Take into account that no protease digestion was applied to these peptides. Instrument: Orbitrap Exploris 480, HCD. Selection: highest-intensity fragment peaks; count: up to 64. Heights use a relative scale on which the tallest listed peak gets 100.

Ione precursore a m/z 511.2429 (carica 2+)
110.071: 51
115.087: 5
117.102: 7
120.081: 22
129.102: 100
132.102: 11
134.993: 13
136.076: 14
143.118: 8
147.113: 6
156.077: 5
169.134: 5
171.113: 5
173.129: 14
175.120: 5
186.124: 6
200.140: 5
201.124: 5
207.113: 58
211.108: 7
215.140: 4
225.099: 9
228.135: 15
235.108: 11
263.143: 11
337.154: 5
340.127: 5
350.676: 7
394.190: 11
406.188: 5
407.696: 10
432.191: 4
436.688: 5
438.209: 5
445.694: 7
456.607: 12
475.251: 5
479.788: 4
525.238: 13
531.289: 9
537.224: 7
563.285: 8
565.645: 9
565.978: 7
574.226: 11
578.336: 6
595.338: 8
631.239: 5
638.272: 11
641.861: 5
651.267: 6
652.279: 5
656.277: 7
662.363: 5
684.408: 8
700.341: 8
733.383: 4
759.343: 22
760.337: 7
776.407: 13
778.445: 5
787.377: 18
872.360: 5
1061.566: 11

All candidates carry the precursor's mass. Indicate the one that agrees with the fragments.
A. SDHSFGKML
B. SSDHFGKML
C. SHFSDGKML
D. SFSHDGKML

Answer: D, SFSHDGKML. Matching b and y ions: 8 for A, 7 for B, 8 for C and 11 for D.

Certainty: 99%
Assignments:
  110.071 imm(H)
  120.081 imm(F)
  132.102 y1
  207.113 a2
  235.108 b2
  263.143 y2
  340.127 int SHD
  350.676 y6^2+
  394.190 y7^2+
  432.191 int DGKM
  436.688 b8-18^2+
  438.209 int HDGK
  445.694 b8^2+
  563.285 y5
  574.226 b5
  700.341 y6
  759.343 b7
  787.377 y7